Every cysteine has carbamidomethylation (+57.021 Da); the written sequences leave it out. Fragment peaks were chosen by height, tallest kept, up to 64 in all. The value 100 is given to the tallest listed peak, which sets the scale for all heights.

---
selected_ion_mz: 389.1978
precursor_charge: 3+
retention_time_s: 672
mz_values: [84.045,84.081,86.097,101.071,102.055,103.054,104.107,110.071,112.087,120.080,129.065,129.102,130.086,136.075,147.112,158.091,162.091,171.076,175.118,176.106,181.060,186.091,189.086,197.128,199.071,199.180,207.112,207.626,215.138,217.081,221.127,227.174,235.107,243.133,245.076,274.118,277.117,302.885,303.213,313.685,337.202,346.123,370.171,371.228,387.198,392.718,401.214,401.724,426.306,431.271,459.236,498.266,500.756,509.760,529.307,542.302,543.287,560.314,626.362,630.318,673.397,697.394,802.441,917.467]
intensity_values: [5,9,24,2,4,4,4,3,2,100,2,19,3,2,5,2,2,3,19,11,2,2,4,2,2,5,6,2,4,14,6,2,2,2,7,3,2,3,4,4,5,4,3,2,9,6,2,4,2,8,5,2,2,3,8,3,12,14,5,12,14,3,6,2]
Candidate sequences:
1. FTDELEQKR (99%)
Molecular formula: C50H80N14O18 | Mass error: -5.1 ppm | Matched intensity: 69% | Bond coverage: 8 of 8 | Source protein: tRNA selenocysteine 1-associated protein 1 (Trnau1ap, Q80VC6) | Species: Mus musculus | Neutral mass: 1164.572 Da | Residues whose order the peaks leave open: none
Annotated peaks:
175.118  y1
303.213  y2
431.271  y3
560.314  y4
673.397  y5
337.202  y5²⁺
802.441  y6
401.724  y6²⁺
917.467  y7
459.236  y7²⁺
509.760  y8²⁺
158.091  y1-NH3
207.626  y3-NH3²⁺
542.302  y4-H2O
543.287  y4-NH3
392.718  y6-H2O²⁺
500.756  y8-H2O²⁺
221.127  a2
189.086  TD-CO internal
199.071  TD-H2O internal
215.138  EL-CO internal
217.081  TD internal
243.133  EL internal
245.076  DE internal
346.123  TDE internal
84.045  Imm-E-H2O
84.081  Imm-K-NH3
86.097  Imm-L/I
101.071  Imm-Q
102.055  Imm-E
112.087  Imm-R-NH3
120.080  Imm-F

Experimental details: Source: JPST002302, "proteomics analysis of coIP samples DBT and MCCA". The analysed material came from Mus musculus. Recorded for this sample: genotype: wild type; treatment: anti-MCCA antibody pull-down. Protease used: trypsin. Data were collected with HCD fragmentation on Q Exactive.